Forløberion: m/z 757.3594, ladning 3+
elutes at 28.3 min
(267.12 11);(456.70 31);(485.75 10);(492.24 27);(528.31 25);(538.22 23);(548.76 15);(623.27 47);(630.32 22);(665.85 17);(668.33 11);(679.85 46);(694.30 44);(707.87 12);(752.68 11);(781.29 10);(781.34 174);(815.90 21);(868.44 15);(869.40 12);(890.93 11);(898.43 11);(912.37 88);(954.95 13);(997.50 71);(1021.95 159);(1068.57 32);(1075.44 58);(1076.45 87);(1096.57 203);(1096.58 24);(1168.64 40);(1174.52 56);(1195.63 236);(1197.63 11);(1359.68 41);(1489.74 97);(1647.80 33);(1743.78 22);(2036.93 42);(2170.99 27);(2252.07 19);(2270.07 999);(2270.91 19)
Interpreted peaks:
mz,ion
492.24,y4
623.27,y5 +M
694.30,y6 +A
781.34,y7 +S
912.37,y8 +M
456.70,y8(2+)
1075.44,y9 +Y
538.22,y9(2+)
1174.52,y10 +V
1021.95,y18(2+)
2170.99,y19 +K
528.31,b5
868.44,b8 +PQD
997.50,b9 +E
1096.57,b10 +V
1195.63,b11 +V
679.85,b12(2+) +Y
1489.74,b13 +M
1647.80,b15 +SA
2036.93,b18 +MEE
815.90,b15-17(2+)
1068.57,a10
2270.07,prec
668.33,internal PQDEVV
Best candidate: VKDGKPQDEVVYMSAMEESK - confident, 99%
Explained intensity: 86%
Bonds covered: 13 of 19
Protein match: DNA-directed RNA polymerase subunit beta (rpoB, B8GZW7)
Taxon: Caulobacter vibrioides
Precursor neutral mass: 2269.056 Da
Residues whose order the peaks leave open: D3-K5, P6-D8, S19-K20

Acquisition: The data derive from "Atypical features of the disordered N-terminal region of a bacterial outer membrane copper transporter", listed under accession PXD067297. The specimen is from Caulobacter vibrioides NA1000. The digesting enzyme was trypsin. What were the spectra measured on? timsTOF Pro.